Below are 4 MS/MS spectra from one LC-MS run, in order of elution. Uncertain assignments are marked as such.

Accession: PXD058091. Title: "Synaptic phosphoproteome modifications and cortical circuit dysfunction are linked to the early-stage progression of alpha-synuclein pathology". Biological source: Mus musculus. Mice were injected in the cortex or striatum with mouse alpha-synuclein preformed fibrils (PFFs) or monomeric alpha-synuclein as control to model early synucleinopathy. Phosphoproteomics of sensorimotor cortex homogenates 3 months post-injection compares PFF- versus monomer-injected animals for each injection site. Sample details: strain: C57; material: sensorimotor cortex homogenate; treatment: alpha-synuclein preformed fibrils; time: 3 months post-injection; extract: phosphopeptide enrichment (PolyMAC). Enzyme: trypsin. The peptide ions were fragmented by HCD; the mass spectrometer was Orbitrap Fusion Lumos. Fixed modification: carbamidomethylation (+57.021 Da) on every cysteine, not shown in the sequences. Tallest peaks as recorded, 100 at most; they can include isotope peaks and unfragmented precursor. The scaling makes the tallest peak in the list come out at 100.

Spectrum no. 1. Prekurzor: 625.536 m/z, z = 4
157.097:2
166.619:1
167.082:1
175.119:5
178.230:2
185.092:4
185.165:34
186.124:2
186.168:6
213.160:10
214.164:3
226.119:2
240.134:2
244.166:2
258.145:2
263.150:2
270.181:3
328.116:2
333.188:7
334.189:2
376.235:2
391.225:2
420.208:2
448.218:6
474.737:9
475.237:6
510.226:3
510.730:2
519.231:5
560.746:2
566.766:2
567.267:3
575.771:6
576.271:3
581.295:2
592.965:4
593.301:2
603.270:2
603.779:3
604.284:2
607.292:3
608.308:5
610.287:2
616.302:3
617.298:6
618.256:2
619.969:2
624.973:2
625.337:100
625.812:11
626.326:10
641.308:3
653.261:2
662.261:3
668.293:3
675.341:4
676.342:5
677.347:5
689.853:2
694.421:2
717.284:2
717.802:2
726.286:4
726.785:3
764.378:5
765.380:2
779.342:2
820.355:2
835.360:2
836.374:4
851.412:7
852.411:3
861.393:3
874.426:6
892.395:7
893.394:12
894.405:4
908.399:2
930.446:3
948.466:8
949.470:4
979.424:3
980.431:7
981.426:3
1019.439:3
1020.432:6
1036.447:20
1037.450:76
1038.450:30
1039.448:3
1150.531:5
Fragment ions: {"186.12": "b2", "258.15": "y5-H2O++", "420.21": "y4", "474.74": "y10++", "475.24": "y10++ M+1", "560.75": "b10++", "618.26": "b11++", "653.26": "b12-NH3++", "717.28": "b13-H2O++", "726.29": "b13++", "726.79": "b13++ M+1", "764.38": "y8", "765.38": "y8 M+1", "851.41": "y9", "852.41": "y9 M+1", "908.40": "b8", "930.45": "y10-H2O", "948.47": "y10", "949.47": "y10 M+1"}
Putative peptide: GKSS[Phospho]PKENPDDSEVPSSSGIDSAK via the M+1 peak
ID confidence: tentative, 55%
Other possibilities: GKS[Phospho]SPKENPDDSEVPSSSGIDSAK via the M+1 peak (doubtful, 20%); something else (doubtful, 25%)

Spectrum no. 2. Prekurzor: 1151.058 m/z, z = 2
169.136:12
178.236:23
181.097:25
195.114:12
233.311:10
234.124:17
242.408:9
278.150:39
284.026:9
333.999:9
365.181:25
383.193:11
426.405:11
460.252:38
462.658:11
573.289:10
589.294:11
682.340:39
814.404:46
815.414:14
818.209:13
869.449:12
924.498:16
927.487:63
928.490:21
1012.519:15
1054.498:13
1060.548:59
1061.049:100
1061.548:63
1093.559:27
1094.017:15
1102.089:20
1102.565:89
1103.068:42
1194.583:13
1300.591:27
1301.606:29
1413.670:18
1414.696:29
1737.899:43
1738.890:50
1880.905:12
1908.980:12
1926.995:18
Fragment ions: {"181.10": "b2-H3PO4", "195.11": "internal PP", "278.15": "b3-H3PO4", "365.18": "b4-H3PO4", "383.19": "internal PPST", "460.25": "y4", "589.29": "y5", "814.40": "y7", "815.41": "y7 M+1", "869.45": "y15++", "927.49": "y8", "928.49": "y8 M+1", "1060.55": "y19++", "1061.05": "y19++ M+1", "1061.55": "y19++ M+2", "1300.59": "y11", "1301.61": "y11 M+1", "1413.67": "y12", "1737.90": "y15", "1738.89": "y15 M+1", "1908.98": "y17-NH3"}
Putative peptide: T[Phospho]PPSTPVKLEEDLPQEPTSR
ID confidence: fairly confident, 90%
Other possibilities: TPPST[Phospho]PVKLEEDLPQEPTSR (doubtful, 10%)
Mods: phosphorylation on T1
Molecular formula: C96H158N25O38P

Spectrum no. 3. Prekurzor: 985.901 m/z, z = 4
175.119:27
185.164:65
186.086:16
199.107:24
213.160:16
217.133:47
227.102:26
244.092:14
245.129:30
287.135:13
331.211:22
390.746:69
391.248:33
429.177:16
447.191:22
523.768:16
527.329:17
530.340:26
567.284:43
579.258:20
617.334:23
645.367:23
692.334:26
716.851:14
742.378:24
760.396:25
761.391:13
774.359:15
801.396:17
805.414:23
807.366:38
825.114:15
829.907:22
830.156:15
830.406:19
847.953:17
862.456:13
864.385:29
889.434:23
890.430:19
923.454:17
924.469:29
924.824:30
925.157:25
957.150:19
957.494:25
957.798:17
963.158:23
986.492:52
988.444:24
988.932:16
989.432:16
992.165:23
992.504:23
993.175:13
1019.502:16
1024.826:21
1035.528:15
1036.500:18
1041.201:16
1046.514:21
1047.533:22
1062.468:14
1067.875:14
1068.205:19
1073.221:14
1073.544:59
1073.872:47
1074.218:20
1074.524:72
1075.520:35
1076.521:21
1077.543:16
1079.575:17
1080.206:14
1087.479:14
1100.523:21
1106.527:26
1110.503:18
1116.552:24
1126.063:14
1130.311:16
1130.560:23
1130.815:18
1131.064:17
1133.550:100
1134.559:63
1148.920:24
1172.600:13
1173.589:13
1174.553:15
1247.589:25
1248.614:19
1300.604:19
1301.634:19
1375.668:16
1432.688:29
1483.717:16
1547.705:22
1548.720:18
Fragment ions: {"175.12": "y1", "186.09": "b2", "244.09": "internal AN[Deamidated]G", "287.14": "b3", "331.21": "y3", "530.34": "y5", "567.28": "y10++", "645.37": "y6", "716.85": "y14++", "742.38": "y7-H2O", "760.40": "y7", "774.36": "y15++", "889.43": "y8", "890.43": "y8 M+1", "988.44": "y20++", "1036.50": "y9", "1110.50": "y22++", "1116.55": "y10-NH3", "1133.55": "y10", "1134.56": "y10 M+1", "1247.59": "y11", "1300.60": "y12-H2O", "1301.63": "y12-NH3", "1375.67": "y13", "1432.69": "y14", "1547.71": "y15", "1548.72": "y15 M+1"}
Putative peptide: GQTY[Phospho]ATEWSDDESGNPFGGNEAN[Deamidated]GGANPFEDDAKGVR
ID confidence: fairly confident, 90%
Other possibilities: nothing close
Mods: phosphorylation on Y4 and deamidation on N23
Molecular formula: C162H231N46O68P

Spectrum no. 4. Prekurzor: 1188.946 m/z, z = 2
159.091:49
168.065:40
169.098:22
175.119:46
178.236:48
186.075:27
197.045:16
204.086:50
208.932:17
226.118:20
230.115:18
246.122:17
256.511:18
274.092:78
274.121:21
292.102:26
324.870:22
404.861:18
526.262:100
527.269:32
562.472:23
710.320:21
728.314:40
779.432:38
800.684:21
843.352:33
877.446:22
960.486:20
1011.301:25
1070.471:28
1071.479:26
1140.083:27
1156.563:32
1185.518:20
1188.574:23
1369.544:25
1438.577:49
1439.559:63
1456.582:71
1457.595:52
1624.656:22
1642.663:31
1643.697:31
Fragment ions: {"159.09": "immonium W", "175.12": "y1", "526.26": "y4", "527.27": "y4 M+1", "710.32": "y6-H2O", "728.31": "y6", "843.35": "y7", "1070.47": "y9", "1071.48": "y9 M+1", "1185.52": "y10", "1369.54": "y12-H3PO4", "1456.58": "y13-H3PO4", "1457.60": "y13-H3PO4 M+1", "1642.66": "y14-H3PO4"}
Putative peptide: SGMSSWWSS[Phospho]DDNLDSDSTYR via the M+1 peak
ID confidence: leaning, 80%
Other possibilities: SGMSSWWS[Phospho]SDDNLDSDSTYR via the M+1 peak (doubtful, 5%)